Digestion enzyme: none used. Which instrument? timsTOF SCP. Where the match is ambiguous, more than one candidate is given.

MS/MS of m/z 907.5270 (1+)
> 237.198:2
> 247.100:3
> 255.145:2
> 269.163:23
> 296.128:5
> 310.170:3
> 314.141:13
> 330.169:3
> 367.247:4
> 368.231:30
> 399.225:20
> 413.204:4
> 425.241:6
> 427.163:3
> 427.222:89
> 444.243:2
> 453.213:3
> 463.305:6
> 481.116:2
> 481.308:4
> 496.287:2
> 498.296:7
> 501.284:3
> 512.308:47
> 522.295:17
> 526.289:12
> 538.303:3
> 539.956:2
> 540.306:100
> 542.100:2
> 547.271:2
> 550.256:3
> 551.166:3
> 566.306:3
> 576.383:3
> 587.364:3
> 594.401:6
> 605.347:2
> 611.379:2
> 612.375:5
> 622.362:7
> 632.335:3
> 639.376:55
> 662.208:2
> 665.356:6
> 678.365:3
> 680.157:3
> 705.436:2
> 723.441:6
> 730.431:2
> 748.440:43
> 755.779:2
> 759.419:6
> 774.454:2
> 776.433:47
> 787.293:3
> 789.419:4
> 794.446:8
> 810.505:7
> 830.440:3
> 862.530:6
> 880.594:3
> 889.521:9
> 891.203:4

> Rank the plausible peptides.
PSELIVHI [99%]

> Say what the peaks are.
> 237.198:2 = ?
> 247.100:3 = ?
> 255.145:2 = ?
> 269.163:23 = y2+
> 296.128:5 = ?
> 310.170:3 = ?
> 314.141:13 = b3+
> 330.169:3 = int(SEL)
> 367.247:4 = ?
> 368.231:30 = y3+
> 399.225:20 = a4+
> 413.204:4 = ?
> 425.241:6 = ?
> 427.163:3 = ?
> 427.222:89 = b4+
> 444.243:2 = ?
> 453.213:3 = ?
> 463.305:6 = y4-H2O+
> 481.116:2 = ?
> 481.308:4 = ?
> 496.287:2 = ?
> 498.296:7 = ?
> 501.284:3 = ?
> 512.308:47 = a5+
> 522.295:17 = b5-H2O+
> 526.289:12 = ?
> 538.303:3 = ?
> 539.956:2 = ?
> 540.306:100 = b5+
> 542.100:2 = ?
> 547.271:2 = ?
> 550.256:3 = ?
> 551.166:3 = ?
> 566.306:3 = ?
> 576.383:3 = ?
> 587.364:3 = ?
> 594.401:6 = y5+
> 605.347:2 = ?
> 611.379:2 = a6+
> 612.375:5 = ?
> 622.362:7 = ?
> 632.335:3 = ?
> 639.376:55 = b6+
> 662.208:2 = ?
> 665.356:6 = ?
> 678.365:3 = ?
> 680.157:3 = ?
> 705.436:2 = y6-H2O+
> 723.441:6 = y6+
> 730.431:2 = ?
> 748.440:43 = a7+
> 755.779:2 = ?
> 759.419:6 = ?
> 774.454:2 = ?
> 776.433:47 = b7+
> 787.293:3 = ?
> 789.419:4 = ?
> 794.446:8 = ?
> 810.505:7 = ?
> 830.440:3 = ?
> 862.530:6 = ?
> 880.594:3 = ?
> 889.521:9 = prec-H2O+
> 891.203:4 = ?